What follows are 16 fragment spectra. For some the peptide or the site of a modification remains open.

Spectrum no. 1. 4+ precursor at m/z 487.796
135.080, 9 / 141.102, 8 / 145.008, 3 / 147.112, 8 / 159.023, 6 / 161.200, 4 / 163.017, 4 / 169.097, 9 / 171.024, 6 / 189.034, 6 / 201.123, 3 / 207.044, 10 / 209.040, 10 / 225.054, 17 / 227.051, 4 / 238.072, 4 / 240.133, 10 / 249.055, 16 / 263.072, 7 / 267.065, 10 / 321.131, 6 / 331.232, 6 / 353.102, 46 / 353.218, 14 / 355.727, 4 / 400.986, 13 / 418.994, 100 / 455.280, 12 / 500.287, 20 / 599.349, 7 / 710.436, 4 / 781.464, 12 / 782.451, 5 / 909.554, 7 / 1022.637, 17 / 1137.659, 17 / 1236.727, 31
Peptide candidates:
  LPAALFVVDIKAEHIAIK (strong, 90%)
Bond coverage: 8 of 17 | Protein's organism: Flavobacterium johnsoniae
Identified fragments:
135.080, 9 ? / 141.102, 8 ? / 145.008, 3 ? / 147.112, 8 y1 / 159.023, 6 ? / 161.200, 4 ? / 163.017, 4 ? / 169.097, 9 ? / 171.024, 6 ? / 189.034, 6 ? / 201.123, 3 ? / 207.044, 10 ? / 209.040, 10 ? / 225.054, 17 ? / 227.051, 4 ? / 238.072, 4 ? / 240.133, 10 PAA internal / 249.055, 16 ? / 263.072, 7 ? / 267.065, 10 ? / 321.131, 6 ? / 331.232, 6 y3 / 353.102, 46 ? / 353.218, 14 b4 / 355.727, 4 ? / 400.986, 13 ? / 418.994, 100 ? / 455.280, 12 y8²⁺ / 500.287, 20 PAALF internal / 599.349, 7 ? / 710.436, 4 ? / 781.464, 12 y7 / 782.451, 5 ? / 909.554, 7 y8 / 1022.637, 17 y9 / 1137.659, 17 y10 / 1236.727, 31 y11

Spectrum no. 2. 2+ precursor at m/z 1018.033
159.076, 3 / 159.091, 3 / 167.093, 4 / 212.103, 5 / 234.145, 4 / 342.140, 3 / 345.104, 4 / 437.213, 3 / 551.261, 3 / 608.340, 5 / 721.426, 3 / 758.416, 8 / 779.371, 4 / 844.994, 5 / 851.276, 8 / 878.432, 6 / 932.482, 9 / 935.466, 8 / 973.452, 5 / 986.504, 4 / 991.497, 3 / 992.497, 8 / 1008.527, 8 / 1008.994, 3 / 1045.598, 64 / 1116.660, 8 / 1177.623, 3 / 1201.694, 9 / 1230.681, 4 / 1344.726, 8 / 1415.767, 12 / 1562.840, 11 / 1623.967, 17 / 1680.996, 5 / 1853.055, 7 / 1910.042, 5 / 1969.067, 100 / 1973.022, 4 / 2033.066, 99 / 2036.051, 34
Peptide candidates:
  GGSASIFANNAPGGIINFISK (strong, 90%)
Bond coverage: 9 of 20
Identified fragments:
159.076, 3 ? / 159.091, 3 ? / 167.093, 4 ? / 212.103, 5 PGG internal / 234.145, 4 y2 / 342.140, 3 b5-H2O / 345.104, 4 ? / 437.213, 3 ? / 551.261, 3 ? / 608.340, 5 y5 / 721.426, 3 y6 / 758.416, 8 ? / 779.371, 4 ? / 844.994, 5 ? / 851.276, 8 ? / 878.432, 6 ? / 932.482, 9 ? / 935.466, 8 ? / 973.452, 5 b11-NH3 / 986.504, 4 ? / 991.497, 3 ? / 992.497, 8 ? / 1008.527, 8 ? / 1008.994, 3 ? / 1045.598, 64 y10 / 1116.660, 8 y11 / 1177.623, 3 ? / 1201.694, 9 ? / 1230.681, 4 y12 / 1344.726, 8 y13 / 1415.767, 12 y14 / 1562.840, 11 y15 / 1623.967, 17 ? / 1680.996, 5 ? / 1853.055, 7 ? / 1910.042, 5 ? / 1969.067, 100 ? / 1973.022, 4 ? / 2033.066, 99 ? / 2036.051, 34 ?

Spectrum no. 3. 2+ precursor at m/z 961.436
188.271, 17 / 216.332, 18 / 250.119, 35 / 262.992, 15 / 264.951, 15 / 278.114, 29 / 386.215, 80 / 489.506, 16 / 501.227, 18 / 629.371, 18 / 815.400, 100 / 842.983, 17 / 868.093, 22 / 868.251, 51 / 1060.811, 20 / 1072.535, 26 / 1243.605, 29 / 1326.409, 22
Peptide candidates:
  NYNGTEGNSAVSINDPNR (strong, 90%)
Bond coverage: 5 of 17
Identified fragments:
188.271, 17 ? / 216.332, 18 ? / 250.119, 35 a2 / 262.992, 15 ? / 264.951, 15 ? / 278.114, 29 b2 / 386.215, 80 y3 / 489.506, 16 ? / 501.227, 18 ? / 629.371, 18 ? / 815.400, 100 y7 / 842.983, 17 ? / 868.093, 22 ? / 868.251, 51 ? / 1060.811, 20 ? / 1072.535, 26 y10 / 1243.605, 29 y12 / 1326.409, 22 ?

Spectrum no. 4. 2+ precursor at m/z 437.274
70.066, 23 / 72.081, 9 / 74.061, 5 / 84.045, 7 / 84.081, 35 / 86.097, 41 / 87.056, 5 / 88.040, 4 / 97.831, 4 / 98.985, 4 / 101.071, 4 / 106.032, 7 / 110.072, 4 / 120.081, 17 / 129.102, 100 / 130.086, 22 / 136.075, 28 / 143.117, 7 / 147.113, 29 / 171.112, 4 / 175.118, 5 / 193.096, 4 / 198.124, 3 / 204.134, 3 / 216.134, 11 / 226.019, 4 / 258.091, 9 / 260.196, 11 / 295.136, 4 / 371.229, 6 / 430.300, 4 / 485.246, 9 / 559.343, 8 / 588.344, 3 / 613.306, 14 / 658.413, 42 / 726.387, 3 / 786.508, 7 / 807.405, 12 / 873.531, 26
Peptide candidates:
  SKVEGLIK (very strong, 99%)
Bond coverage: 6 of 7 | Protein's organism: Flavobacterium johnsoniae
Identified fragments:
70.066, 23 ? / 72.081, 9 imm V / 74.061, 5 ? / 84.045, 7 imm E-H2O / 84.081, 35 imm K-NH3 / 86.097, 41 imm L/I / 87.056, 5 ? / 88.040, 4 ? / 97.831, 4 ? / 98.985, 4 ? / 101.071, 4 ? / 106.032, 7 ? / 110.072, 4 ? / 120.081, 17 ? / 129.102, 100 y1-H2O / 130.086, 22 y1-NH3 / 136.075, 28 ? / 143.117, 7 ? / 147.113, 29 y1 / 171.112, 4 ? / 175.118, 5 ? / 193.096, 4 ? / 198.124, 3 b2-H2O / 204.134, 3 ? / 216.134, 11 b2 / 226.019, 4 ? / 258.091, 9 ? / 260.196, 11 y2 / 295.136, 4 ? / 371.229, 6 ? / 430.300, 4 y4 / 485.246, 9 ? / 559.343, 8 y5 / 588.344, 3 ? / 613.306, 14 ? / 658.413, 42 y6 / 726.387, 3 ? / 786.508, 7 y7 / 807.405, 12 ? / 873.531, 26 ?

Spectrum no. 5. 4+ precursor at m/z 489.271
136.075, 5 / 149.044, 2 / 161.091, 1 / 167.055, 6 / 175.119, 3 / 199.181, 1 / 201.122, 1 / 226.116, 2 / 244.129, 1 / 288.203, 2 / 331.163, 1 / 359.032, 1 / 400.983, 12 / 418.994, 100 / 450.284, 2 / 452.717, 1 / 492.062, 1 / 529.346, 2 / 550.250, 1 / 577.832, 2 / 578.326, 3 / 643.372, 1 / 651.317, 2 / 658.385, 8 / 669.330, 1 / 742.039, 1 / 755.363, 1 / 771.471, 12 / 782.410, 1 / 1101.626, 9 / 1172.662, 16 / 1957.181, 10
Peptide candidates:
  FKEYTLASDKLEQLLR (very strong, 99%)
Bond coverage: 9 of 15 | Protein's organism: Flavobacterium johnsoniae
Identified fragments:
136.075, 5 imm Y / 149.044, 2 ? / 161.091, 1 ? / 167.055, 6 ? / 175.119, 3 y1 / 199.181, 1 ? / 201.122, 1 ? / 226.116, 2 ? / 244.129, 1 ? / 288.203, 2 y2 / 331.163, 1 SDK internal / 359.032, 1 ? / 400.983, 12 ? / 418.994, 100 ? / 450.284, 2 y7²⁺ / 452.717, 1 ? / 492.062, 1 ? / 529.346, 2 y4 / 550.250, 1 ? / 577.832, 2 y10-H2O²⁺ / 578.326, 3 y10-NH3²⁺ / 643.372, 1 y11²⁺ / 651.317, 2 b5-H2O / 658.385, 8 y5 / 669.330, 1 b5 / 742.039, 1 ? / 755.363, 1 ? / 771.471, 12 y6 / 782.410, 1 b6 / 1101.626, 9 y9 / 1172.662, 16 y10 / 1957.181, 10 ?

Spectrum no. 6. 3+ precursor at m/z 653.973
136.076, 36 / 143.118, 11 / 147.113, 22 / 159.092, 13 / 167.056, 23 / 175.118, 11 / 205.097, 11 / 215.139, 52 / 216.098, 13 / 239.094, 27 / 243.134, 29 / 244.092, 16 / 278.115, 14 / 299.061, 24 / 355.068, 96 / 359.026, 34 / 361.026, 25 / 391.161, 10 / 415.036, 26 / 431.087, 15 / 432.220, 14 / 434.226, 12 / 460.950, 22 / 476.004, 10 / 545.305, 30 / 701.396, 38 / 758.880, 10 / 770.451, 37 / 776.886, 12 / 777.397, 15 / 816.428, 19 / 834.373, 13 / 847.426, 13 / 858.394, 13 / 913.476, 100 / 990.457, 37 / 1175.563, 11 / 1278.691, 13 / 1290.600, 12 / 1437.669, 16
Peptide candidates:
  NEFEIGENNPDGVLQER (very strong, 99%)
Bond coverage: 8 of 16
Identified fragments:
136.076, 36 ? / 143.118, 11 ? / 147.113, 22 ? / 159.092, 13 ? / 167.056, 23 ? / 175.118, 11 y1 / 205.097, 11 ? / 215.139, 52 ? / 216.098, 13 a2 / 239.094, 27 ? / 243.134, 29 ? / 244.092, 16 b2 / 278.115, 14 ? / 299.061, 24 ? / 355.068, 96 ? / 359.026, 34 ? / 361.026, 25 ? / 391.161, 10 b3 / 415.036, 26 ? / 431.087, 15 ? / 432.220, 14 y3 / 434.226, 12 ? / 460.950, 22 ? / 476.004, 10 ? / 545.305, 30 y4 / 701.396, 38 y6 / 758.880, 10 ? / 770.451, 37 ? / 776.886, 12 ? / 777.397, 15 ? / 816.428, 19 y7 / 834.373, 13 ? / 847.426, 13 ? / 858.394, 13 ? / 913.476, 100 y8 / 990.457, 37 ? / 1175.563, 11 ? / 1278.691, 13 ? / 1290.600, 12 ? / 1437.669, 16 ?

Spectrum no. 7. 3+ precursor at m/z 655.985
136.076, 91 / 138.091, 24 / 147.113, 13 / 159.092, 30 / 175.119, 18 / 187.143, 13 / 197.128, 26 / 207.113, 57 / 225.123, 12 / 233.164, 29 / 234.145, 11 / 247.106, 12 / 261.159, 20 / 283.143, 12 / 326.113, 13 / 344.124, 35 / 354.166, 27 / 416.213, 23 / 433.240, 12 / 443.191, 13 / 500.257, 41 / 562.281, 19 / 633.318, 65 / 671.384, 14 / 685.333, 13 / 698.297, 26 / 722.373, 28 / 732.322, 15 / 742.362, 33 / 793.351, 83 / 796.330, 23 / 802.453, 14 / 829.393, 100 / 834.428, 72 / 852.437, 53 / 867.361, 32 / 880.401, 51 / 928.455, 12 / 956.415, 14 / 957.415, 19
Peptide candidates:
  IFAGEYAAQSVSGANPNNR (strong, 90%)
Bond coverage: 7 of 18 | Protein's organism: Flavobacterium johnsoniae
Identified fragments:
136.076, 91 imm Y / 138.091, 24 ? / 147.113, 13 ? / 159.092, 30 ? / 175.119, 18 y1 / 187.143, 13 ? / 197.128, 26 ? / 207.113, 57 ? / 225.123, 12 ? / 233.164, 29 a2 / 234.145, 11 ? / 247.106, 12 ? / 261.159, 20 b2 / 283.143, 12 ? / 326.113, 13 ? / 344.124, 35 ? / 354.166, 27 ? / 416.213, 23 ? / 433.240, 12 ? / 443.191, 13 ? / 500.257, 41 y4 / 562.281, 19 ? / 633.318, 65 ? / 671.384, 14 ? / 685.333, 13 y6 / 698.297, 26 ? / 722.373, 28 ? / 732.322, 15 ? / 742.362, 33 y7 / 793.351, 83 ? / 796.330, 23 ? / 802.453, 14 ? / 829.393, 100 y8 / 834.428, 72 ? / 852.437, 53 ? / 867.361, 32 ? / 880.401, 51 ? / 928.455, 12 y9 / 956.415, 14 ? / 957.415, 19 ?

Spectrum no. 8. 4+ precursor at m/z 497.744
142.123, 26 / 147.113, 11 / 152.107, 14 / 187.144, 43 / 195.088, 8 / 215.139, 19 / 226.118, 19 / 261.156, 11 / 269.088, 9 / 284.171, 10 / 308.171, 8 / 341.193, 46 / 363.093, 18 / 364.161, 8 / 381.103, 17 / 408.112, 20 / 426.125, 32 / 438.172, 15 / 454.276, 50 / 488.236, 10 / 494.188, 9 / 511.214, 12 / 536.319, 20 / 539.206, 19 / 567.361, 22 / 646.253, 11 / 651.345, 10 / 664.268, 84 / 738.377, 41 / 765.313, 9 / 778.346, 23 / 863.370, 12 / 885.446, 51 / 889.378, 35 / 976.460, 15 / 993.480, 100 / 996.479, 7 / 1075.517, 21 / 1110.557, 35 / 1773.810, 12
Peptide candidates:
  LTPEHQGDPQFSDFKNK (very strong, 99%)
Bond coverage: 8 of 16 | Protein's organism: Flavobacterium johnsoniae
Identified fragments:
142.123, 26 ? / 147.113, 11 y1 / 152.107, 14 ? / 187.144, 43 a2 / 195.088, 8 ? / 215.139, 19 b2 / 226.118, 19 ? / 261.156, 11 y2 / 269.088, 9 ? / 284.171, 10 ? / 308.171, 8 ? / 341.193, 46 ? / 363.093, 18 ? / 364.161, 8 PEH internal / 381.103, 17 ? / 408.112, 20 ? / 426.125, 32 ? / 438.172, 15 HQGD internal / 454.276, 50 ? / 488.236, 10 ? / 494.188, 9 ? / 511.214, 12 ? / 536.319, 20 y4 / 539.206, 19 ? / 567.361, 22 ? / 646.253, 11 ? / 651.345, 10 y5 / 664.268, 84 PEHQGD internal / 738.377, 41 y6 / 765.313, 9 ? / 778.346, 23 ? / 863.370, 12 ? / 885.446, 51 y7 / 889.378, 35 ? / 976.460, 15 ? / 993.480, 100 ? / 996.479, 7 y8-NH3 / 1075.517, 21 ? / 1110.557, 35 y9 / 1773.810, 12 y15

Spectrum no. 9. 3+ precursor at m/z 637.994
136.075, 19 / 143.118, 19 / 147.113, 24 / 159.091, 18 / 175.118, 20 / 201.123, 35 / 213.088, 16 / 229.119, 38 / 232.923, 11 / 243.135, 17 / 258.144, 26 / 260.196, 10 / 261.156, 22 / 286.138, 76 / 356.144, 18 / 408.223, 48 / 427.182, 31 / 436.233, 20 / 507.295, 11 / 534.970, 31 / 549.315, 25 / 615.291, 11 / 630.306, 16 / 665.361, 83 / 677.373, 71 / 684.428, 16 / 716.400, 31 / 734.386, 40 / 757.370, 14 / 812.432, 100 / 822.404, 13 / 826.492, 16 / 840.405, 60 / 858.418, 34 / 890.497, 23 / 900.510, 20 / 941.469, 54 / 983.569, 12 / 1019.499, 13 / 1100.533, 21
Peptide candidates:
  DLKPESSTLEFGTVFNK (very strong, 99%)
Bond coverage: 10 of 16 | Protein's organism: Flavobacterium johnsoniae
Identified fragments:
136.075, 19 ? / 143.118, 19 ? / 147.113, 24 y1 / 159.091, 18 ? / 175.118, 20 ? / 201.123, 35 a2 / 213.088, 16 ? / 229.119, 38 b2 / 232.923, 11 ? / 243.135, 17 LE internal / 258.144, 26 GTV internal / 260.196, 10 ? / 261.156, 22 y2 / 286.138, 76 ? / 356.144, 18 ? / 408.223, 48 y3 / 427.182, 31 ? / 436.233, 20 ? / 507.295, 11 y4 / 534.970, 31 ? / 549.315, 25 ? / 615.291, 11 ? / 630.306, 16 ? / 665.361, 83 y6 / 677.373, 71 ? / 684.428, 16 ? / 716.400, 31 ? / 734.386, 40 ? / 757.370, 14 b7 / 812.432, 100 y7 / 822.404, 13 ? / 826.492, 16 ? / 840.405, 60 b8-H2O / 858.418, 34 b8 / 890.497, 23 ? / 900.510, 20 ? / 941.469, 54 y8 / 983.569, 12 ? / 1019.499, 13 ? / 1100.533, 21 b10

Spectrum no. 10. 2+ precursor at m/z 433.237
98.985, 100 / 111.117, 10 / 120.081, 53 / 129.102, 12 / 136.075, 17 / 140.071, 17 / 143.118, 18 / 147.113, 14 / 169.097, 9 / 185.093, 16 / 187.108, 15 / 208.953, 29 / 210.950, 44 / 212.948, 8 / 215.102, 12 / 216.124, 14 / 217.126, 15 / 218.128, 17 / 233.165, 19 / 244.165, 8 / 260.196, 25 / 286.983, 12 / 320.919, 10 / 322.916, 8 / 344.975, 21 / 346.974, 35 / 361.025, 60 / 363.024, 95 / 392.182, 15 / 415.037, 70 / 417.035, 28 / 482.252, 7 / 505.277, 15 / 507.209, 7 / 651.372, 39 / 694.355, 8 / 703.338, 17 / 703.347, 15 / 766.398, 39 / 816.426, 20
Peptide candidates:
  VDYIDIK (strong, 85%)
  VDYIDLK (very weak, 5%)
Bond coverage: 4 of 6
Identified fragments, assuming the first:
98.985, 100 ? / 111.117, 10 ? / 120.081, 53 ? / 129.102, 12 y1-H2O / 136.075, 17 imm Y / 140.071, 17 ? / 143.118, 18 ? / 147.113, 14 y1 / 169.097, 9 ? / 185.093, 16 ? / 187.108, 15 a2 / 208.953, 29 ? / 210.950, 44 ? / 212.948, 8 ? / 215.102, 12 b2 / 216.124, 14 ? / 217.126, 15 ? / 218.128, 17 ? / 233.165, 19 ? / 244.165, 8 ? / 260.196, 25 y2 / 286.983, 12 ? / 320.919, 10 ? / 322.916, 8 ? / 344.975, 21 ? / 346.974, 35 ? / 361.025, 60 ? / 363.024, 95 ? / 392.182, 15 ? / 415.037, 70 ? / 417.035, 28 ? / 482.252, 7 ? / 505.277, 15 ? / 507.209, 7 ? / 651.372, 39 y5 / 694.355, 8 ? / 703.338, 17 ? / 703.347, 15 ? / 766.398, 39 y6 / 816.426, 20 ?

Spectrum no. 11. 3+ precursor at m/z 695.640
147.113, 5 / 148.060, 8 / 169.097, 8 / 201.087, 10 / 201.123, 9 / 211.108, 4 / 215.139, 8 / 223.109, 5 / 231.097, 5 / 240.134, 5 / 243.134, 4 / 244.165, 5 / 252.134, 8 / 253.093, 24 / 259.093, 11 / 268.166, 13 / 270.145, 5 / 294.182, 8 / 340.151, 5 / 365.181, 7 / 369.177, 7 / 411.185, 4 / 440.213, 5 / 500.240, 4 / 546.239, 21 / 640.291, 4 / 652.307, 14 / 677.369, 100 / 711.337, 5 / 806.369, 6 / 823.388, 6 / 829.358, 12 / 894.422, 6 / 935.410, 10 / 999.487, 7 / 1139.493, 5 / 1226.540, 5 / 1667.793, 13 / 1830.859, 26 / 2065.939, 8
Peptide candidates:
  EVEAAEEAPAAEAEAAPATEE (weak, 60%)
  something unlisted (weak, 40%)
Identified fragments:
147.113, 5 ? / 148.060, 8 y1 / 169.097, 8 ? / 201.087, 10 ? / 201.123, 9 a2 / 211.108, 4 b2-H2O / 215.139, 8 ? / 223.109, 5 ? / 231.097, 5 ? / 240.134, 5 ? / 243.134, 4 ? / 244.165, 5 ? / 252.134, 8 ? / 253.093, 24 ? / 259.093, 11 y2-H2O / 268.166, 13 ? / 270.145, 5 ? / 294.182, 8 ? / 340.151, 5 b3-H2O / 365.181, 7 ? / 369.177, 7 ? / 411.185, 4 b4-H2O / 440.213, 5 ? / 500.240, 4 b5 / 546.239, 21 y5 / 640.291, 4 ? / 652.307, 14 ? / 677.369, 100 ? / 711.337, 5 ? / 806.369, 6 ? / 823.388, 6 ? / 829.358, 12 b8 / 894.422, 6 ? / 935.410, 10 ? / 999.487, 7 ? / 1139.493, 5 ? / 1226.540, 5 ? / 1667.793, 13 ? / 1830.859, 26 ? / 2065.939, 8 ?

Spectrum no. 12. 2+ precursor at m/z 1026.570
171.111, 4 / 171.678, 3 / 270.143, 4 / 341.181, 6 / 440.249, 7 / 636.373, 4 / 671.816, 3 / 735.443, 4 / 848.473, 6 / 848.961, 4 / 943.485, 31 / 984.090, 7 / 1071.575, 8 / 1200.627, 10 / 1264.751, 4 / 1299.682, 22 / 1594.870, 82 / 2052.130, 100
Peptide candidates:
  VAVSTPVVVEKPAENTGGGIK (strong, 90%)
Bond coverage: 7 of 20 | Protein's organism: Flavobacterium johnsoniae
Identified fragments:
171.111, 4 b2 / 171.678, 3 ? / 270.143, 4 ? / 341.181, 6 ? / 440.249, 7 b5-H2O / 636.373, 4 b7-H2O / 671.816, 3 ? / 735.443, 4 b8-H2O / 848.473, 6 y17²⁺ / 848.961, 4 ? / 943.485, 31 y10 / 984.090, 7 ? / 1071.575, 8 y11 / 1200.627, 10 y12 / 1264.751, 4 ? / 1299.682, 22 y13 / 1594.870, 82 y16 / 2052.130, 100 precursor

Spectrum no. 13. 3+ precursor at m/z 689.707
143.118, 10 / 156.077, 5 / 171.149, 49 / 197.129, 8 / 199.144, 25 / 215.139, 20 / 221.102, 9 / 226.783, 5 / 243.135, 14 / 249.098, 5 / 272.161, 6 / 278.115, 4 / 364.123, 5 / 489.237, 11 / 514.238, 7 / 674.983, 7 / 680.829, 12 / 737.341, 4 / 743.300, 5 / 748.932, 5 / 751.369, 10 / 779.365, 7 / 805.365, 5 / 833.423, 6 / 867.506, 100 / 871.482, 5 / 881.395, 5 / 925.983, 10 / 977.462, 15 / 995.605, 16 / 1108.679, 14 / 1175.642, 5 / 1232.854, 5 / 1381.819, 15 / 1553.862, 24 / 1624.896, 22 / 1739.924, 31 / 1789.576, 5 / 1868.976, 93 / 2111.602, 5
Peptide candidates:
  VVEDAGDSSVLKPGQIISPR (strong, 90%)
Bond coverage: 9 of 19 | Protein's organism: Flavobacterium johnsoniae
Identified fragments:
143.118, 10 ? / 156.077, 5 ? / 171.149, 49 a2 / 197.129, 8 ? / 199.144, 25 b2 / 215.139, 20 ? / 221.102, 9 ? / 226.783, 5 ? / 243.135, 14 ? / 249.098, 5 ? / 272.161, 6 ? / 278.115, 4 ? / 364.123, 5 ? / 489.237, 11 ? / 514.238, 7 ? / 674.983, 7 ? / 680.829, 12 ? / 737.341, 4 ? / 743.300, 5 ? / 748.932, 5 y14²⁺ / 751.369, 10 ? / 779.365, 7 ? / 805.365, 5 ? / 833.423, 6 ? / 867.506, 100 y8 / 871.482, 5 ? / 881.395, 5 ? / 925.983, 10 y18-H2O²⁺ / 977.462, 15 ? / 995.605, 16 y9 / 1108.679, 14 y10 / 1175.642, 5 ? / 1232.854, 5 ? / 1381.819, 15 y13 / 1553.862, 24 y15 / 1624.896, 22 y16 / 1739.924, 31 y17 / 1789.576, 5 ? / 1868.976, 93 y18 / 2111.602, 5 ?

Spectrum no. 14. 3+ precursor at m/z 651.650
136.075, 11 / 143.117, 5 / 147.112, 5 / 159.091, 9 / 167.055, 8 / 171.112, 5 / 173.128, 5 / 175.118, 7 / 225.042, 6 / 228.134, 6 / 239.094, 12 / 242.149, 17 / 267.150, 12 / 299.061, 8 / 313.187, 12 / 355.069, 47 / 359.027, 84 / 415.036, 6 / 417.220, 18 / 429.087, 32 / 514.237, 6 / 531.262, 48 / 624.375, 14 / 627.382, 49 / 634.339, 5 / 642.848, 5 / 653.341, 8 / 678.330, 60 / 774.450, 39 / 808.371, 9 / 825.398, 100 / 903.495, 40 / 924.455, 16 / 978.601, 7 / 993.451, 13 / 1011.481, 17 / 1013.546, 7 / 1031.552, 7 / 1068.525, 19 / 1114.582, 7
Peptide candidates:
  IQAWNNGTGSVFFNGANR (very strong, 99%)
Bond coverage: 8 of 17 | Protein's organism: Flavobacterium johnsoniae
Identified fragments:
136.075, 11 ? / 143.117, 5 ? / 147.112, 5 ? / 159.091, 9 imm W / 167.055, 8 ? / 171.112, 5 ? / 173.128, 5 ? / 175.118, 7 y1 / 225.042, 6 ? / 228.134, 6 ? / 239.094, 12 ? / 242.149, 17 b2 / 267.150, 12 ? / 299.061, 8 ? / 313.187, 12 b3 / 355.069, 47 ? / 359.027, 84 ? / 415.036, 6 ? / 417.220, 18 y4 / 429.087, 32 ? / 514.237, 6 y5-NH3 / 531.262, 48 y5 / 624.375, 14 ? / 627.382, 49 ? / 634.339, 5 ? / 642.848, 5 ? / 653.341, 8 ? / 678.330, 60 y6 / 774.450, 39 ? / 808.371, 9 y7-NH3 / 825.398, 100 y7 / 903.495, 40 ? / 924.455, 16 ? / 978.601, 7 ? / 993.451, 13 ? / 1011.481, 17 ? / 1013.546, 7 ? / 1031.552, 7 ? / 1068.525, 19 y10 / 1114.582, 7 ?

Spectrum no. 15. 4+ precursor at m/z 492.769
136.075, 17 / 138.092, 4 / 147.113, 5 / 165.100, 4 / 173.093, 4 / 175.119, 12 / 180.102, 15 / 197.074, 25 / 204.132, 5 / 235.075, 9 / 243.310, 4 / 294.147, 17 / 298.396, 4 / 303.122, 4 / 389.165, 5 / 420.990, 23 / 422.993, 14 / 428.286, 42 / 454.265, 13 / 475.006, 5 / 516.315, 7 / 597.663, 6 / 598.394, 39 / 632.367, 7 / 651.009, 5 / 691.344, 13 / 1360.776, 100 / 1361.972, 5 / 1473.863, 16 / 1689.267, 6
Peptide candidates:
  IM(ox)SM(ox)LPHRPPFLLIDR (strong, 90%)
Bond coverage: 5 of 15 | Protein's organism: Flavobacterium johnsoniae
Identified fragments:
136.075, 17 ? / 138.092, 4 ? / 147.113, 5 ? / 165.100, 4 ? / 173.093, 4 ? / 175.119, 12 y1 / 180.102, 15 ? / 197.074, 25 ? / 204.132, 5 ? / 235.075, 9 ? / 243.310, 4 ? / 294.147, 17 ? / 298.396, 4 ? / 303.122, 4 ? / 389.165, 5 ? / 420.990, 23 ? / 422.993, 14 ? / 428.286, 42 ? / 454.265, 13 y11³⁺ / 475.006, 5 ? / 516.315, 7 y4 / 597.663, 6 ? / 598.394, 39 ? / 632.367, 7 y10²⁺ / 651.009, 5 ? / 691.344, 13 ? / 1360.776, 100 y11 / 1361.972, 5 ? / 1473.863, 16 y12 / 1689.267, 6 ?

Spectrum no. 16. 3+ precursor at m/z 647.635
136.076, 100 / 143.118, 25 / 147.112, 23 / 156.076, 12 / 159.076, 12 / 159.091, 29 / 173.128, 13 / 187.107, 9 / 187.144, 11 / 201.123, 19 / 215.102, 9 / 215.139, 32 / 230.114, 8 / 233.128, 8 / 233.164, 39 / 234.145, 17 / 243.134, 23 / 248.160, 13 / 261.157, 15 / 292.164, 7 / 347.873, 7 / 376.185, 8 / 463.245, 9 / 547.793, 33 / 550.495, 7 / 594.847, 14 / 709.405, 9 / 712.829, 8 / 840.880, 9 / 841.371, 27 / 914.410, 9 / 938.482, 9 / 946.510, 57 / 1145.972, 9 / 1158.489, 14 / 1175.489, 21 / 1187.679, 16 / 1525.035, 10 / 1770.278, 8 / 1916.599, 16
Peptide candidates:
  LFDVYKDGYDFDTQSK (strong, 90%)
Bond coverage: 7 of 15 | Protein's organism: Flavobacterium johnsoniae
Identified fragments:
136.076, 100 imm Y / 143.118, 25 ? / 147.112, 23 y1 / 156.076, 12 ? / 159.076, 12 ? / 159.091, 29 ? / 173.128, 13 ? / 187.107, 9 ? / 187.144, 11 ? / 201.123, 19 ? / 215.102, 9 ? / 215.139, 32 ? / 230.114, 8 ? / 233.128, 8 ? / 233.164, 39 a2 / 234.145, 17 y2 / 243.134, 23 ? / 248.160, 13 ? / 261.157, 15 b2 / 292.164, 7 ? / 347.873, 7 ? / 376.185, 8 b3 / 463.245, 9 y4 / 547.793, 33 ? / 550.495, 7 ? / 594.847, 14 ? / 709.405, 9 ? / 712.829, 8 ? / 840.880, 9 y14²⁺ / 841.371, 27 ? / 914.410, 9 y15²⁺ / 938.482, 9 ? / 946.510, 57 ? / 1145.972, 9 ? / 1158.489, 14 ? / 1175.489, 21 y10 / 1187.679, 16 ? / 1525.035, 10 ? / 1770.278, 8 ? / 1916.599, 16 ?

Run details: Sample source (organism): Flavobacterium johnsoniae. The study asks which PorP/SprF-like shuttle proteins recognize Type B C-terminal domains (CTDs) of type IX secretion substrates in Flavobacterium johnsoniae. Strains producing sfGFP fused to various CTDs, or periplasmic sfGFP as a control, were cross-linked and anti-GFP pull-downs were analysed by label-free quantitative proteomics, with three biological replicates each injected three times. The protease here was trypsin. Measurements were performed with Q Exactive Plus as the instrument. Multiply charged fragments may be listed at their singly charged m/z, since the data were charge-deconvoluted.